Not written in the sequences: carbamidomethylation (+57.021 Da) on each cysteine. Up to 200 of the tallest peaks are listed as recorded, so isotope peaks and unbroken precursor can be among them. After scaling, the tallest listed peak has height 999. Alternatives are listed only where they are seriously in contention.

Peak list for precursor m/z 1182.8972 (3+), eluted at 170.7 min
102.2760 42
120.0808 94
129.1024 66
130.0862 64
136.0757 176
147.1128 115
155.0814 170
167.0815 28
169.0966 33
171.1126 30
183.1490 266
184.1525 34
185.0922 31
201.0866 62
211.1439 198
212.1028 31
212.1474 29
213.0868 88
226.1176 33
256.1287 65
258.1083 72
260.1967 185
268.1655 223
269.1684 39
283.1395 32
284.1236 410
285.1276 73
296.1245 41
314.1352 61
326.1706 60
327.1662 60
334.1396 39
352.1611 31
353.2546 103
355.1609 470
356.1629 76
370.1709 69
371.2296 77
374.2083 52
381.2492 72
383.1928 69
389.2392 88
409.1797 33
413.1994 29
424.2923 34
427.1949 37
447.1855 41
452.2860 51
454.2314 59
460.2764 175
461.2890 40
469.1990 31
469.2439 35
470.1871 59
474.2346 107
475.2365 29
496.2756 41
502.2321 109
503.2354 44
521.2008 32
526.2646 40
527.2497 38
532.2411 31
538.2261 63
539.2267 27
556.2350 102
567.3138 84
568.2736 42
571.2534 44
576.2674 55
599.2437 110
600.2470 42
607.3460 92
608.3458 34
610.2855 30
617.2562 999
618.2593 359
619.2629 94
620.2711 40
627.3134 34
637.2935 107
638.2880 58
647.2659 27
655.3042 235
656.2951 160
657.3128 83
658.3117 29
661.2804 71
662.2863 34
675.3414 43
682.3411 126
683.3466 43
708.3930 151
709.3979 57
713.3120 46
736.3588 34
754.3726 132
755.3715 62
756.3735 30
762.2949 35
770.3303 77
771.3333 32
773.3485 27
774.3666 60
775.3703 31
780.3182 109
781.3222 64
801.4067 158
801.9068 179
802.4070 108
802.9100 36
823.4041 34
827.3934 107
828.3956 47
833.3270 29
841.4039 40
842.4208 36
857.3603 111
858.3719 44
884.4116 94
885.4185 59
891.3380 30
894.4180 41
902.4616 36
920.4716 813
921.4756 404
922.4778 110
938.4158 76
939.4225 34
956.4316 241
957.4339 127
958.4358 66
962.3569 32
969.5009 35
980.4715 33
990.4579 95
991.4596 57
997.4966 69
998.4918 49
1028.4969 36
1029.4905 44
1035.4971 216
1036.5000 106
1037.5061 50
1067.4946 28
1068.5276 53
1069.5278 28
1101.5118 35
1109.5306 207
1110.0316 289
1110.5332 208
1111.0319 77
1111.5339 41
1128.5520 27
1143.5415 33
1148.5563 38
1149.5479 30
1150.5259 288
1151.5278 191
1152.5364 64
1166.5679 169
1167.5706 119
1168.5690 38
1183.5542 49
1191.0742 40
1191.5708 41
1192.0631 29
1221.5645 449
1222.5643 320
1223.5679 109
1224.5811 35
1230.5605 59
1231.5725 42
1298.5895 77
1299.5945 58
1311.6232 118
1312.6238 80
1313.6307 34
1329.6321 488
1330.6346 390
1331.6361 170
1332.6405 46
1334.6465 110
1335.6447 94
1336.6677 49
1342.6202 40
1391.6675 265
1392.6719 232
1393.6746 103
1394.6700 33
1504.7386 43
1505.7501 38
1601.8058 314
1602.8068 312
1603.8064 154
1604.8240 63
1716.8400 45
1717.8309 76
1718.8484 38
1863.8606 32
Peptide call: VSGGPAGEVSDPLYPGEAFDPLGLADDPDTFAELK
Posterior probability: 99%
Modifications: none | Error: -0.8 ppm | Explained intensity: 77% | Backbone bonds with an ion: 22 of 34 | Protein: Chlorophyll a-b binding protein, chloroplastic (D9Q98_001760, A0A9D4TV63) | Position in protein: 156-190 | Observed mass: 3545.670 Da | Residues the ladder does not order: V1-A6, P12-L13, P15-F19, P21-L22, P28-D29
Fragment assignments:
120.0808 imm. F
129.1024 y1-H2O
130.0862 y1-NH3
136.0757 imm. Y
147.1128 y1
155.0814 GP internal
169.0966 b2-H2O
171.1126 LG internal
183.1490 PL-CO internal
184.1525 PL-CO internal+i
185.0922 DP-CO internal
201.0866 EA internal
211.1439 PL internal
212.1028 GGP internal
212.1474 PL internal+i
213.0868 DP internal
226.1176 b3-H2O
258.1083 AGE internal
260.1967 y2
268.1655 PLG internal
269.1684 PLG internal+i
283.1395 b4-H2O
284.1236 PGE internal
285.1276 PGE internal+i
296.1245 PDT-H2O internal
314.1352 PDT internal
326.1706 DPL internal
334.1396 AFD internal
355.1609 PAGE internal
356.1629 PAGE internal+i
371.2296 y3-H2O
374.2083 PLY internal
381.2492 PLGL internal
383.1928 DPLG internal
389.2392 y3
447.1855 YPGE internal
452.2860 PLGLA internal
454.2314 PAGEV internal
460.2764 y4
469.2439 b6
502.2321 PGEAF internal
503.2354 PGEAF internal+i
526.2646 b7
532.2411 PDTFA internal
567.3138 PLGLAD internal
607.3460 y5
608.3458 y5+i
617.2562 PGEAFD internal
618.2593 PGEAFD internal+i
619.2629 PGEAFD internal+2i
620.2711 PGEAFD internal+3i
627.3134 a8
637.2935 b8-H2O
655.3042 b8
661.2804 PDTFAE internal
662.2863 PDTFAE internal+i
708.3930 y6
709.3979 y6+i
736.3588 b9-H2O
754.3726 b9
755.3715 b9+i
756.3735 b9+2i
801.4067 y15^2
801.9068 y15^2+i
802.4070 y15^2+2i
802.9100 y15^2+3i
841.4039 b10
902.4616 y8-H2O
920.4716 y8
921.4756 y8+i
922.4778 y8+2i
938.4158 b11-H2O
939.4225 b11-H2O+i
956.4316 b11
957.4339 b11+i
958.4358 b11+2i
1035.4971 y9
1036.5000 y9+i
1037.5061 y9+2i
1109.5306 y21^2
1110.0316 y21^2+i
1110.5332 y21^2+2i
1111.0319 y21^2+3i
1148.5563 b13-H2O
1150.5259 y10
1151.5278 y10+i
1152.5364 y10+2i
1166.5679 b13
1167.5706 b13+i
1168.5690 b13+2i
1221.5645 y11
1222.5643 y11+i
1223.5679 y11+2i
1224.5811 y11+3i
1311.6232 b14-H2O
1312.6238 b14-H2O+i
1313.6307 b14-H2O+2i
1329.6321 b14
1330.6346 b14+i
1331.6361 b14+2i
1332.6405 b14+3i
1334.6465 y12
1335.6447 y12+i
1391.6675 y13
1392.6719 y13+i
1393.6746 y13+2i
1394.6700 y13+3i
1601.8058 y15
1602.8068 y15+i
1603.8064 y15+2i
1716.8400 y16
1717.8309 y16+i
1718.8484 y16+2i

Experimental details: The biological material was derived from Chlorella vulgaris. The sample was digested using trypsin. The measurements used Q Exactive as the mass spectrometer and HCD for fragmentation.